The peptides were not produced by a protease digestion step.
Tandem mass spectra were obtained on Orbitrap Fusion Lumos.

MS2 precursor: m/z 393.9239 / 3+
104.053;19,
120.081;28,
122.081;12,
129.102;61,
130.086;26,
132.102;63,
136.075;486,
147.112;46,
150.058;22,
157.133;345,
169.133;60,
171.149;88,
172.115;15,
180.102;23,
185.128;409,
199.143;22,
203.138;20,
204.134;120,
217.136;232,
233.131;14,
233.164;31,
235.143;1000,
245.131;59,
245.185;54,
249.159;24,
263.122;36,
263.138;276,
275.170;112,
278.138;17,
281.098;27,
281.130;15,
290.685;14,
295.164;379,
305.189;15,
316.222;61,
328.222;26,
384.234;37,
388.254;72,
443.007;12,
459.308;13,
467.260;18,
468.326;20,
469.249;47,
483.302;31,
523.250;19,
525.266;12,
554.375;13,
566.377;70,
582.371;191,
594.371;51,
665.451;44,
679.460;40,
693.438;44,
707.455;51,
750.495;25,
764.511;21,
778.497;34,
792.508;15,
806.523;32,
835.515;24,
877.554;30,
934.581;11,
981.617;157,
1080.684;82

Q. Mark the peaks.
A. 147.112 is y1 | 204.134 is y2 | 275.170 is y3 | 388.254 is y4 | 981.617 is y9 | 1080.684 is y10 | 199.143 is b2 | 468.326 is b4 | 582.371 is b5 | 792.508 is b7 | 129.102 is y1-H2O | 130.086 is y1-NH3 | 171.149 is a2 | 554.375 is a5 | 764.511 is a7

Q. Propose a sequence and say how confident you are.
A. {"VVLRNPLIAGK": "near certain, 99%"}

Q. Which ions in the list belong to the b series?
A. b2, b4, b5 and b7.